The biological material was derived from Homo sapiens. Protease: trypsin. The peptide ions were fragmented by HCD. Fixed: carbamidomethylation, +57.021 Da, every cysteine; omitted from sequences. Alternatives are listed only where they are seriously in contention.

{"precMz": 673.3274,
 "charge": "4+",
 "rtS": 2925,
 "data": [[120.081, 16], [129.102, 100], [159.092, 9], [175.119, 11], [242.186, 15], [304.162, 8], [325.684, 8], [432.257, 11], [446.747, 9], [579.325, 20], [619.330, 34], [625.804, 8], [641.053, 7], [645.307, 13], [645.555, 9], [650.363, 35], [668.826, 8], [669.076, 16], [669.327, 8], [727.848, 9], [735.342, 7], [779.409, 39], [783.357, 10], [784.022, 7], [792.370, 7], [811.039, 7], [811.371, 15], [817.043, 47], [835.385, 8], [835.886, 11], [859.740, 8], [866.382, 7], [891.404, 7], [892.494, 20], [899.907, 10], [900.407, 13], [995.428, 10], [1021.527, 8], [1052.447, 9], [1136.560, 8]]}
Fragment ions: 175.119 y1+ +R, 304.162 y2+ +E, 432.257 y3+ +K, 579.325 y4+ +F, 650.363 y5+ +A, 325.684 y5++, 779.409 y6+ +E, 892.494 y7+ +L, 446.747 y7++, 1021.527 y8+ +E, 1136.560 y9+ +D, 625.804 y10++ +N, 727.848 y12++ +GF, 792.370 y13++ +E, 783.357 y19+++, 817.043 y20+++ +T, 859.740 y21+++ +K, 242.186 b2+ +IK, 835.385 b14++, 899.907 b15++ +E, 668.826 p-H2O++++, 669.076 p-NH3++++, 120.081 F immonium, 669.327 p-NH3++++ iso1, 835.886 b14++ iso1, 900.407 b15++ iso1
Proposed peptide: IKTADRQYMEGFNDELEAFKER [0.99]
Mass error: -0.0 ppm
Bond coverage: 15 of 21
Order not shown by the fragments: A4-M9, G11-F12